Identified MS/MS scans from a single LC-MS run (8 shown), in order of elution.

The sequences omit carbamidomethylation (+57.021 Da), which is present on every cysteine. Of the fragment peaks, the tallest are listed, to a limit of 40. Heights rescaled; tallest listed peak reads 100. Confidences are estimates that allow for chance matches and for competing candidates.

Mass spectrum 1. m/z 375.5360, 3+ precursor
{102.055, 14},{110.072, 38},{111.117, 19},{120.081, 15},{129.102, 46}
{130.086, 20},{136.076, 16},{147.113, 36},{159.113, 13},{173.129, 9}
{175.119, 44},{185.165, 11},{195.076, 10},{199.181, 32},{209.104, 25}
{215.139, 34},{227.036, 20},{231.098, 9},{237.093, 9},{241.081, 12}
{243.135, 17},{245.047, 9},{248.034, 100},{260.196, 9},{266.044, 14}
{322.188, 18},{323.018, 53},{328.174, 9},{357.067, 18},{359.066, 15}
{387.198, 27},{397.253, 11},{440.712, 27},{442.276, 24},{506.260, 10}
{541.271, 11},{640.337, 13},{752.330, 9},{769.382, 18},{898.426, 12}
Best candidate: ILEEENHIK
Estimated probability: 99%
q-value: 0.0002; Order taken from the database: E5-N6
What each peak is:
102.055	imm E
110.072	imm H
129.102	y1-H2O
130.086	y1-NH3
147.113	y1
199.181	a2
260.196	y2
397.253	y3
440.712	y7-H2O²⁺
506.260	y8²⁺
640.337	y5
769.382	y6
898.426	y7

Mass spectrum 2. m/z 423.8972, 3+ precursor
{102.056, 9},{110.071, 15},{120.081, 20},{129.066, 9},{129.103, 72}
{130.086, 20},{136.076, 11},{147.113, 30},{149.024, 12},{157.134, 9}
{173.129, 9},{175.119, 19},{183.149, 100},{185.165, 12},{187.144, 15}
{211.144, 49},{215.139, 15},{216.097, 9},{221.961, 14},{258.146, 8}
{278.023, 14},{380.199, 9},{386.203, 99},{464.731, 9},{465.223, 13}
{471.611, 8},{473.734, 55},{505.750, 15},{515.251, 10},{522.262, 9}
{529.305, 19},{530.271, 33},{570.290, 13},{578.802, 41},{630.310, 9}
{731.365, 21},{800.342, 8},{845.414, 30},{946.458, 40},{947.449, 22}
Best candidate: LPLTNSDRPEK
Estimated probability: 99%
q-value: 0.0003; Order taken from the database: S6-D7, R8-E10
What each peak is:
102.056	imm E
129.103	y1-H2O
130.086	y1-NH3
147.113	y1
183.149	a2
187.144	int. LT-CO
211.144	b2
215.139	int. LT
216.097	int. TN
258.146	y2-H2O
386.203	y10³⁺
464.731	y8-H2O²⁺
465.223	y8-NH3²⁺
473.734	y8²⁺
529.305	y4
530.271	y9²⁺
570.290	y10-NH3²⁺
578.802	y10²⁺
731.365	y6
845.414	y7
946.458	y8

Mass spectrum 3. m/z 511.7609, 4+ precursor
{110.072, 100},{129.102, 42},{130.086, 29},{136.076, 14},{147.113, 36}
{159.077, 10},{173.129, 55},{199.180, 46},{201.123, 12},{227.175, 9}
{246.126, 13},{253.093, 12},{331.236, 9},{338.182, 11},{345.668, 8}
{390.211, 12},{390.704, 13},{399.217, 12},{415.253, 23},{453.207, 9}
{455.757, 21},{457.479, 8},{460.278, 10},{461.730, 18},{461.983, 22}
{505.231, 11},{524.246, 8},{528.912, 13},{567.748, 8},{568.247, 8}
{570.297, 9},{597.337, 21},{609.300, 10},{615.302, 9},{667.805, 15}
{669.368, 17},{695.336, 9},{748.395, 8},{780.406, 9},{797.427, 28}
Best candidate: SLHDALSGHTSNNIHEAIK
Estimated probability: 99%
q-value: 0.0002; Order taken from the database: S1-L2, L6-N13, A17-I18
What each peak is:
110.072	imm H
129.102	y1-H2O
130.086	y1-NH3
147.113	y1
173.129	a2
201.123	b2
253.093	int. HD
331.236	y3
338.182	b3
453.207	b4
460.278	y4
461.730	y17⁴⁺
461.983	y17⁴⁺ 13C
524.246	b5
528.912	b15³⁺
597.337	y5
615.302	y17³⁺
667.805	b13²⁺
695.336	y13-H2O²⁺

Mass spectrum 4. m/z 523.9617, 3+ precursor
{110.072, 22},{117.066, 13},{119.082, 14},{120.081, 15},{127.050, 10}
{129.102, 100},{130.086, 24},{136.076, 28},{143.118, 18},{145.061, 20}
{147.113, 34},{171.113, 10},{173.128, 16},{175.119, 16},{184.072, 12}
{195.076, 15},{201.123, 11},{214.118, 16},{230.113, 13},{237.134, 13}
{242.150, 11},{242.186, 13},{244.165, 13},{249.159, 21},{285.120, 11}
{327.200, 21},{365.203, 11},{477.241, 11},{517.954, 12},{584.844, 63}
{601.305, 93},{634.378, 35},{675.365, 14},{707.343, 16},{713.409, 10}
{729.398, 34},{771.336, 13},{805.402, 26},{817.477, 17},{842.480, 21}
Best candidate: GSGTVGGVLLKPSNQR
Estimated probability: 90%
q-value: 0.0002; Order taken from the database: G1-S2, G3-T4, G6-L9, P12-Q15
What each peak is:
117.066	a2
127.050	b2-H2O
145.061	b2
173.128	int. TV-CO
175.119	y1
184.072	b3-H2O
201.123	int. TV
214.118	int. VGG
242.186	int. LK
285.120	b4-H2O
327.200	int. GGVL
365.203	y6²⁺
517.954	precursor-H2O³⁺
584.844	y11²⁺
601.305	y5
634.378	y12²⁺
713.409	y14²⁺
729.398	y6
842.480	y7

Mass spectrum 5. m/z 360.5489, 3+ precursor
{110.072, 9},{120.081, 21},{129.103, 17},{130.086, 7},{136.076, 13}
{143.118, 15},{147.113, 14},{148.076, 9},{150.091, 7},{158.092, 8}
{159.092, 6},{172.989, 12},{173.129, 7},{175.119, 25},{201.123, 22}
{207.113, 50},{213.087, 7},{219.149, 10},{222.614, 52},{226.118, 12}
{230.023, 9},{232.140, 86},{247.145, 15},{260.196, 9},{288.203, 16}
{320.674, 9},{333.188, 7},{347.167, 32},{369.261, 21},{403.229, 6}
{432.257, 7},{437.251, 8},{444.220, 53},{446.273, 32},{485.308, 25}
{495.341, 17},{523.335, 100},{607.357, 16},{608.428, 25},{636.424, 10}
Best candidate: RVIPGLPDGR
Estimated probability: 99%
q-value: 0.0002; Order taken from the database: R1-I3, P4-G5
What each peak is:
120.081	b2-NH3²⁺
158.092	y1-NH3
175.119	y1
213.087	int. PD
222.614	y4²⁺
232.140	y2
347.167	y3
369.261	b3
444.220	y4
495.341	a5
523.335	b5
608.428	a6
636.424	b6

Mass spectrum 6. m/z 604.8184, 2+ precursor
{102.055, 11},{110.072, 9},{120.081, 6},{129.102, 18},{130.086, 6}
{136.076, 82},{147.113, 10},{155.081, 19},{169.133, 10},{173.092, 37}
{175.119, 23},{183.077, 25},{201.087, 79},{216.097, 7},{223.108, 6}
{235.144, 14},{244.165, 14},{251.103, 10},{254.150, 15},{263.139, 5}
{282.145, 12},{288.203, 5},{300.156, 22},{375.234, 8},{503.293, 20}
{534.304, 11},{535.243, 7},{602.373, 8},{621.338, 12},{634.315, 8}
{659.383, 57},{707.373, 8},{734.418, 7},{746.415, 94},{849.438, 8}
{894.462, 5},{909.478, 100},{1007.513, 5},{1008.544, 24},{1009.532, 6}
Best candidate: EAVYSGVQSLR
Estimated probability: 99%
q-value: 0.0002; Order taken from the database: E1-A2, G6-V7
What each peak is:
102.055	a1
136.076	imm Y
173.092	a2
175.119	y1
183.077	b2-H2O
201.087	b2
216.097	int. QS
223.108	int. YS-CO
235.144	int. VY-CO
251.103	int. YS
263.139	int. VY
282.145	b3-H2O
288.203	y2
300.156	b3
375.234	y3
503.293	y4
659.383	y6
746.415	y7
909.478	y8
1008.544	y9

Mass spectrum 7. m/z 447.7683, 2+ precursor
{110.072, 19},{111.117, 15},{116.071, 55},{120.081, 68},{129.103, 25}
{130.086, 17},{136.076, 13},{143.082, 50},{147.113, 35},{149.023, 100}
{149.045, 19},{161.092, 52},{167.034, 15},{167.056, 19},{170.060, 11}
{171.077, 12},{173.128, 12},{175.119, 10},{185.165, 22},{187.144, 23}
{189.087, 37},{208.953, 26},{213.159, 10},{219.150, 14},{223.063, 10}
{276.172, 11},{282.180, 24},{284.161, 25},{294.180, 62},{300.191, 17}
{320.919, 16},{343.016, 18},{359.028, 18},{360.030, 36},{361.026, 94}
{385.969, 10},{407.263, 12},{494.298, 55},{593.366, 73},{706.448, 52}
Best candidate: STIVSIFK
Estimated probability: 99%
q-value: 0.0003; Order taken from the database: S1-T2
What each peak is:
120.081	imm F
129.103	y1-H2O
130.086	y1-NH3
147.113	y1
161.092	a2
171.077	b2-H2O
185.165	int. IV-CO
189.087	b2
213.159	int. IV
276.172	y2-H2O
282.180	int. IVS-H2O
284.161	b3-H2O
294.180	y2
300.191	int. IVS
407.263	y3
494.298	y4
593.366	y5
706.448	y6

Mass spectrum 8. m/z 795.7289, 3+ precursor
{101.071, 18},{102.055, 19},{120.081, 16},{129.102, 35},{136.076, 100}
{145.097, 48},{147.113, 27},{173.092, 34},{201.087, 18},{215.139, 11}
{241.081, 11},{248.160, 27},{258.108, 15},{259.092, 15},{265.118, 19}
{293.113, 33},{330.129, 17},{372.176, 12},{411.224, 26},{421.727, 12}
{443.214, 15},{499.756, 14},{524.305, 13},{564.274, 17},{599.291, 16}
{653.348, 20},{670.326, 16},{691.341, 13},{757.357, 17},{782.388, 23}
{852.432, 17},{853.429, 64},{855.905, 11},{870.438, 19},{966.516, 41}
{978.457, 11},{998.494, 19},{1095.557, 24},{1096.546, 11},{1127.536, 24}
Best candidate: VAQHYASLQEYEIAEELYTK
Estimated probability: 99%
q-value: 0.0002; Order taken from the database: V1-Y5
What each peak is:
101.071	imm Q
102.055	imm E
129.102	y1-H2O
136.076	imm Y
147.113	y1
173.092	int. AE-CO
201.087	int. AE
241.081	int. EE-H2O
248.160	y2
258.108	int. QE
259.092	int. EE
265.118	int. YT
293.113	int. EY
330.129	int. AEE
372.176	int. EEL
411.224	y3
443.214	int. EIAE
499.756	b9²⁺
524.305	y4
564.274	b10²⁺
599.291	b5
653.348	y5
670.326	b6
757.357	b7
782.388	y6
852.432	b8-H2O
853.429	y7
870.438	b8
966.516	y8
998.494	b9
1095.557	y9
1127.536	b10

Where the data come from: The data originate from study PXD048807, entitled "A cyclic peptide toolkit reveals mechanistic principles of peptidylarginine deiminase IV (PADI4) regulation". Derived from Mus musculus. Recorded for this sample: strain: E14 mouse embryonic stem cells; material: cell lysate; genotype: stable expression of human PADI4; extract: cyclic peptide pull-down. Proteolysis was carried out with trypsin. How were the spectra acquired? On Q Exactive, using HCD.